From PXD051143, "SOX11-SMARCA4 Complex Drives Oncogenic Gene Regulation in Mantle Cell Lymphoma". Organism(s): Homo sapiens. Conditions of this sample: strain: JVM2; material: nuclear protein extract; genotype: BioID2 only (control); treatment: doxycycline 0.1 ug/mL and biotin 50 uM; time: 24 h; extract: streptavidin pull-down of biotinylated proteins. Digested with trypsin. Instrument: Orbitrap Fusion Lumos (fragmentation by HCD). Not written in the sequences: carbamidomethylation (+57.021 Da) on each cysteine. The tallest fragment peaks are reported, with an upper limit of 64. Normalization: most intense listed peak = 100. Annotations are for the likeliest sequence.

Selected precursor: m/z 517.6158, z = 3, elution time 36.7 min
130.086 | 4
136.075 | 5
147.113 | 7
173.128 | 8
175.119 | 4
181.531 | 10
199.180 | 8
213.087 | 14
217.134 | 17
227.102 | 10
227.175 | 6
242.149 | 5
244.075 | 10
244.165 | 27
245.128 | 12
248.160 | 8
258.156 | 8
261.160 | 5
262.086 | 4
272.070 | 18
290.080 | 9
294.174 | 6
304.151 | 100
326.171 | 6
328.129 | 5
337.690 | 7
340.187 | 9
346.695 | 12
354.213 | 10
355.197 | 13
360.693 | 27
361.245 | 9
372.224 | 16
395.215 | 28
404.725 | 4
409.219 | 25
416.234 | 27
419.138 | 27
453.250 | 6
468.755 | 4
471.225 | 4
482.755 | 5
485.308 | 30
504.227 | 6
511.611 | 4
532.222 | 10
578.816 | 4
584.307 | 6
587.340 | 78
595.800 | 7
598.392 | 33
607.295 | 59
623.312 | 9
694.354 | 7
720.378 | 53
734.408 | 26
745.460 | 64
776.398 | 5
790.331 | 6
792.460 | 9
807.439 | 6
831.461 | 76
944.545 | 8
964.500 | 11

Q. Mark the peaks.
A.
mz,ion
304.151,b5(2+)
587.340,y5
831.461,y7
607.295,b5
720.378,b6
395.215,b3
360.693,b6(2+)
416.234,y7(2+)
734.408,y6
409.219,b7(2+)
217.134,int. PF-CO
213.087,int. PD
245.128,int. PF
964.500,b8
227.102,int. PE
340.187,int. PEI
361.245,y3
248.160,y2
944.545,y8
258.156,b2
595.800,b10(2+)
147.113,y1
694.354,b12-NH3(2+)
294.174,y5(2+)
326.171,int. PDL
584.307,int. PFPEI
482.755,b8(2+)
578.816,y10(2+)
471.225,int. PFPE
511.611,p-H2O(3+)
130.086,y1-NH3

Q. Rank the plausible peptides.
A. TRHPDLPFPEITK (confidence 0.99)
Likely also present: ECFLIQPK (2+, m/z 517.77): y2 244.165, b2 290.080, y3 372.224, y4 485.308, y5 598.392, y6 745.460